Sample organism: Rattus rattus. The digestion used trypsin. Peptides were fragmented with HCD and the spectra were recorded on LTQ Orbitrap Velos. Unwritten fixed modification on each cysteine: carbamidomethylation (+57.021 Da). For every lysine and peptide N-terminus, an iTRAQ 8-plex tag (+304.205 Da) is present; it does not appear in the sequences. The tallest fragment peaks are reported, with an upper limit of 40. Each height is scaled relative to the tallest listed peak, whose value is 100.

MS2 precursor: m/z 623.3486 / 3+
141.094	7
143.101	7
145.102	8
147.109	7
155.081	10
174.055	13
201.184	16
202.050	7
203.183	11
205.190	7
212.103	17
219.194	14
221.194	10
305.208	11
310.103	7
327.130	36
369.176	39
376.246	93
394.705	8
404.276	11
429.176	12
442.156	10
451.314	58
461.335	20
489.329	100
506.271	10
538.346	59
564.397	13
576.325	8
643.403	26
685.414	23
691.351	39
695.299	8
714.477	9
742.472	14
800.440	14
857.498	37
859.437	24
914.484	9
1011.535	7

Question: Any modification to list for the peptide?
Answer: Modifications to report: none.

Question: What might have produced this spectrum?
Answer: {"ALPGVDPNDFSK": "secure"}

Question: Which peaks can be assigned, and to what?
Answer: 155.081 (internal PG) | 212.103 (internal PN) | 305.208 (cleaved tag) | 327.130 (internal DPN) | 369.176 (internal PGVD) | 376.246 (b1) | 442.156 (internal DPND) | 451.314 (y1) | 461.335 (a2) | 489.329 (b2) | 506.271 (y6++) | 538.346 (y2) | 643.403 (b4) | 685.414 (y3) | 714.477 (a5) | 742.472 (b5) | 800.440 (y4) | 857.498 (b6) | 914.484 (y5) | 1011.535 (y6)

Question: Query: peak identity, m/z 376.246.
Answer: m/z 376.246 is b1: the first residue (A), charge 1+.

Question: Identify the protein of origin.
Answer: Proteasome activator complex subunit 4 (Psme4, A0A0G2KAX0, Rattus norvegicus), residues 510 to 521.

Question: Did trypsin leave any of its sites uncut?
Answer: None present.